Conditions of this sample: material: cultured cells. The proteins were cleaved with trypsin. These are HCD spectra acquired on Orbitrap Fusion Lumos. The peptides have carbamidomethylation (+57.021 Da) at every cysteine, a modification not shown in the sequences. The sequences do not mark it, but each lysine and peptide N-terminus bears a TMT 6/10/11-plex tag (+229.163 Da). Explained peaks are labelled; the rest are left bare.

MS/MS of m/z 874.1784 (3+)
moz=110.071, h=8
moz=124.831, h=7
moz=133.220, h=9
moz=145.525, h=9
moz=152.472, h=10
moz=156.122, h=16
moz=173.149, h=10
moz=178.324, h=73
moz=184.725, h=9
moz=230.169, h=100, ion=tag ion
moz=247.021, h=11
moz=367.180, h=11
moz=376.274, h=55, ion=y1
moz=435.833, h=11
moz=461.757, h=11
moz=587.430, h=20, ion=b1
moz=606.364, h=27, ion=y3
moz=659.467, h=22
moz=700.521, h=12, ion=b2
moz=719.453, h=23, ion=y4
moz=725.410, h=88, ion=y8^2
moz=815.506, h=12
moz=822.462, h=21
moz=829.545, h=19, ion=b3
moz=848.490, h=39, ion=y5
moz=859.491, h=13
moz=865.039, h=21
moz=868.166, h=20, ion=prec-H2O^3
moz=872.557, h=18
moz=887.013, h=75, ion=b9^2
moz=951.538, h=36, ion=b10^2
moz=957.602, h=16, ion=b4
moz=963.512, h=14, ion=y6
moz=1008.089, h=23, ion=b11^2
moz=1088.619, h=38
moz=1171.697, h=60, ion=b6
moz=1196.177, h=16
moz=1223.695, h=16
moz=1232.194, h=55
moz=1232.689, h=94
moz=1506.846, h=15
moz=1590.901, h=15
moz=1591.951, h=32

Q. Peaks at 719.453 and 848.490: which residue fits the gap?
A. Subtraction gives 129.037, which matches the residue mass of glutamate (E) (129.043).

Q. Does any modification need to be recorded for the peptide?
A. No modification to report.

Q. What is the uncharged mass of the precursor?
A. Result 2619.513 Da; calc: (m/z − 1.00728) × 3.

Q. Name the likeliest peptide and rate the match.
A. KIEQVDKEDEITEK
Probability correct: 99%
Alternative assignments: none

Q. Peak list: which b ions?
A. b1, b2, b3, b4, b6, b9, b10 and b11.

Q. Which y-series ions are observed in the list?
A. y1, y3, y4, y5, y6 and y8.

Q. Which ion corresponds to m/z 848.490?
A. mz=848.490; ion=y5; description=the last 5 residues (EITEK), charge 1+